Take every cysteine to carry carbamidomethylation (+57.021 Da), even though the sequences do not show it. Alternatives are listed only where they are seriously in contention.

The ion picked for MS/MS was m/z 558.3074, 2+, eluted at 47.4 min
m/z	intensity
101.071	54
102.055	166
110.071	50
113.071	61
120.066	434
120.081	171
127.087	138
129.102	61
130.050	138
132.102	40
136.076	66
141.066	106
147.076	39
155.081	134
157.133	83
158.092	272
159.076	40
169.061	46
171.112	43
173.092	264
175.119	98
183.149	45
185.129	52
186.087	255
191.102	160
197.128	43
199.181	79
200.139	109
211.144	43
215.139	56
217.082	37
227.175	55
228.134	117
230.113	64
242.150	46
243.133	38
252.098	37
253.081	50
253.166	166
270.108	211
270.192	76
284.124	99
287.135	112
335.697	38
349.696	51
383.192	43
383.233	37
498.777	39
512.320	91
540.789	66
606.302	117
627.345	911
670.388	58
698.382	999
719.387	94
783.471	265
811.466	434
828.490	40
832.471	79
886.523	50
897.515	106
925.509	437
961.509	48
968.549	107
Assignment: LRLEDAINAT (50%) / LRIEDALNAT (50%)
The I/L forms fit the peaks equally well.
Observed mass: 1114.600 Da
Peak labels for the leading candidate: y1-H2O 102.06, y1 120.07, internal-AI-CO 157.13, internal-NA-CO 158.09, y2-H2O 173.09, internal-AI 185.13, internal-NA 186.09, y2 191.10, internal-IN-CO 200.14, internal-LE-CO 215.14, internal-IN 228.13, internal-LE 243.13, b2-NH3 253.17, b2 270.19, y3-H2O 287.14, b6 2+ 349.70, b9 2+ 498.78, b4 512.32, b5 627.35, a6 670.39, b6 698.38, a7 783.47, b7 811.47, a8 897.52, b8 925.51

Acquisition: The specimen is from Synechococcus elongatus PCC 7942 = FACHB-805. Experimental condition: strain: PCC 7942; material: isolated thylakoid membranes; genotype: wild type; medium: BG11; treatment: growth light (40 µmol photons m-2 s-1); time: 14 days. Proteins were subjected to digestion with trypsin. The mass spectrometer was Q Exactive.